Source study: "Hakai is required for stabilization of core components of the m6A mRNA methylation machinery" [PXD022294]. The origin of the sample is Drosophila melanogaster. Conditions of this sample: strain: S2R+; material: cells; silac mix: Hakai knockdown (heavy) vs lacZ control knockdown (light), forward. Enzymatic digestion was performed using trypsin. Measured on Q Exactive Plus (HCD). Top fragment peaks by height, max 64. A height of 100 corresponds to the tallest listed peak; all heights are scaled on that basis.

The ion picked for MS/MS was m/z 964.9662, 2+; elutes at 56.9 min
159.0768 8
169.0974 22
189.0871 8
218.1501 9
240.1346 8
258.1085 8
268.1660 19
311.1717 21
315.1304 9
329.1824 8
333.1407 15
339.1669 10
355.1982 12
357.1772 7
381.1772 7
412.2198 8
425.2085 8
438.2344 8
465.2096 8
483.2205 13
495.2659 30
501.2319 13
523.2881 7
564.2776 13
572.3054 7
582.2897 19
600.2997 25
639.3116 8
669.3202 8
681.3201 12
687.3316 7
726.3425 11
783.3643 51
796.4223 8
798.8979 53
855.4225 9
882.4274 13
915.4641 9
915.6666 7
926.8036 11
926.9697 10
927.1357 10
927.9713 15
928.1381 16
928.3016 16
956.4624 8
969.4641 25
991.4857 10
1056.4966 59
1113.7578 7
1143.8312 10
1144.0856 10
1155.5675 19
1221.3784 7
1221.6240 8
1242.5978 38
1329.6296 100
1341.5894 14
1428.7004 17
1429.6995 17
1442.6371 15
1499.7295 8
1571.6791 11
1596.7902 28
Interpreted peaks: 159.0768 (internal TG), 169.0974 (internal PA), 189.0871 (b2), 218.1501 (y2), 268.1660 (internal PAV), 315.1304 (b4-H2O), 333.1407 (b4), 355.1982 (internal SPAV), 438.2344 (y4), 483.2205 (b6-H2O), 501.2319 (b6), 572.3054 (a7), 582.2897 (b7-H2O), 600.2997 (b7), 639.3116 (y6), 669.3202 (b8-H2O), 687.3316 (b8), 726.3425 (y7), 783.3643 (y8), 798.8979 (y17++), 855.4225 (b10-H2O), 882.4274 (y9), 969.4641 (y10), 1056.4966 (y11), 1155.5675 (y12), 1242.5978 (y13), 1329.6296 (y14), 1428.7004 (y15), 1429.6995 (y15 iso1), 1499.7295 (y16), 1596.7902 (y17)
Top hit: STGSPAVSSVSSVGSSNGYAK [confident, 99%]
Modified residues: none; Elemental formula: C79H129N23O33; Calculated monoisotopic mass: 1927.9123 Da; Error: +2.9 ppm; Measured neutral mass: 1927.918 Da